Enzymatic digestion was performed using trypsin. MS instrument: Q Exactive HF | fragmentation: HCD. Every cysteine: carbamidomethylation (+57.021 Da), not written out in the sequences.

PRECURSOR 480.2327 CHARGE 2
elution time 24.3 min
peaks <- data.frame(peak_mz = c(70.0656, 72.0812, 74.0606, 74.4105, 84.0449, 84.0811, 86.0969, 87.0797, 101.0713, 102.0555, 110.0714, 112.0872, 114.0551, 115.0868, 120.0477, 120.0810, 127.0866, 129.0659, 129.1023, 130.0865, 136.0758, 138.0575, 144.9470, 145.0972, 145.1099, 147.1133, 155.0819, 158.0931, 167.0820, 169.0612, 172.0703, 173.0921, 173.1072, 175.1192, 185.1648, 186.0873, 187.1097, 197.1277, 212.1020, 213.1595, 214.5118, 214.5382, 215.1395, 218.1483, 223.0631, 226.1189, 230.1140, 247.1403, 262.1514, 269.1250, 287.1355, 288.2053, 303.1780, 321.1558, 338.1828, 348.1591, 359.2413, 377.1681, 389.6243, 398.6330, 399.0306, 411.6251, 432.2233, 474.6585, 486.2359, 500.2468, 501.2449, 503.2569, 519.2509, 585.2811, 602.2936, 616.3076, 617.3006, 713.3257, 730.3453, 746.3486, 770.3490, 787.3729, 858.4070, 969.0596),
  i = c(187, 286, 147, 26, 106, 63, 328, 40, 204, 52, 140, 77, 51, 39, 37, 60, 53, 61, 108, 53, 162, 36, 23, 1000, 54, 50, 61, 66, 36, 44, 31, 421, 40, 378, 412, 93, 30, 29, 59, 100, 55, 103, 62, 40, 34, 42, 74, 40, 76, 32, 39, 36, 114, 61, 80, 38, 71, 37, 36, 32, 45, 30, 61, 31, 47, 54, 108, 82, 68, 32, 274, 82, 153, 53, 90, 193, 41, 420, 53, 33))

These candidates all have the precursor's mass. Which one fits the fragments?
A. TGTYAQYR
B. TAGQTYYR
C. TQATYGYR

Choice B (TAGQTYYR). For the b and y ions, the match counts are 3 for A, 9 for B and 5 for C.

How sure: 0.99
Peak annotations: 74.0606 [a1], 84.0449 [imm(Q-NH3)], 101.0713 [imm(Q)], 112.0872 [imm(R-NH3)], 129.0659 [internal AG], 136.0758 [imm(Y)], 145.0972 [a2], 155.0819 [b2-H2O], 158.0931 [y1-NH3], 173.0921 [b2], 175.1192 [y1], 186.0873 [internal GQ], 212.1020 [b3-H2O], 230.1140 [b3], 269.1250 [internal GQT-H2O], 287.1355 [internal GQT], 321.1558 [y2-NH3], 338.1828 [y2], 501.2449 [y3], 602.2936 [y4], 713.3257 [y5-NH3], 730.3453 [y5], 770.3490 [y6-NH3], 787.3729 [y6], 858.4070 [y7]